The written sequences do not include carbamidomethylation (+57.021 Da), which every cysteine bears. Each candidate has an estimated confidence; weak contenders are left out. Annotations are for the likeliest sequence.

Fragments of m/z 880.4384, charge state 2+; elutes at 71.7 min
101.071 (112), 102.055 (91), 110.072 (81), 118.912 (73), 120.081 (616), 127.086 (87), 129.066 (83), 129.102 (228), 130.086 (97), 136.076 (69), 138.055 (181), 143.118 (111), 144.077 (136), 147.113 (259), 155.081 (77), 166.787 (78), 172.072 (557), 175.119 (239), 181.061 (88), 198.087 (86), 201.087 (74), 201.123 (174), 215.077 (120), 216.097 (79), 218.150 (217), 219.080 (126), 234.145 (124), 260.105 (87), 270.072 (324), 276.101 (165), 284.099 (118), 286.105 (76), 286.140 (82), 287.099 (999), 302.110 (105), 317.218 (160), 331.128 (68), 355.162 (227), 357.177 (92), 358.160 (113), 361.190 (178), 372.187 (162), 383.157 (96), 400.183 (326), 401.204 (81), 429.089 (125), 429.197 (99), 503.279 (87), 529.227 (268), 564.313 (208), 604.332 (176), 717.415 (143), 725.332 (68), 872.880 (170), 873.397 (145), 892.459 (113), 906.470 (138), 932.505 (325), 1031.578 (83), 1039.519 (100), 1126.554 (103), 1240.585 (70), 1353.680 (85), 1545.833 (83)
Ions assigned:
| m/z | ion |
|---|---|
| 147.113 | y1 |
| 218.150 | y2 |
| 317.218 | y3 |
| 503.279 | y5 |
| 604.332 | y6 |
| 717.415 | y7 |
| 932.505 | y9 |
| 1031.578 | y10 |
| 172.072 | b1 |
| 287.099 | b2 |
| 400.183 | b3 |
| 529.227 | b4 |
| 129.102 | y1-H2O |
| 130.086 | y1-NH3 |
| 201.123 | y2-NH3 |
| 270.072 | b2-NH3 |
| 383.157 | b3-NH3 |
| 144.077 | a1 |
| 372.187 | a3 |
| 198.087 | internal-SQ-H2O |
| 201.087 | internal-EA |
| 216.097 | internal-SQ |
| 286.140 | internal-GEV |
| 357.177 | internal-GEVA |
| 358.160 | internal-DLE |
| 401.204 | internal-LTGE |
| 429.197 | internal-DLEA |
| 101.071 | imm Q |
| 102.055 | imm E |
Assignment: (+43.01)-QDLEAEVSQLTGEVAK, confident
Elemental formula: C73H122N20O30
Theoretical neutral mass: 1758.8636 Da
Precursor mass error: -0.8 ppm
From protein: Protein diaphanous homolog 1 (DIAPH1, O60610)
Observed mass: 1758.862 Da
Order not shown by the fragments: A5-E6, S8-Q9, G12-E13

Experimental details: Taxon: Homo sapiens. Sample details: clinical group: histologically normal; time: adult; material: CD4+ T cells; extract: basic reversed-phase peptide fractionation; method: basic reversed-phase fractionation, LTQ Orbitrap Velos; fraction: 17. Proteins were proteolysed with trypsin. MS2 fragmentation method: HCD.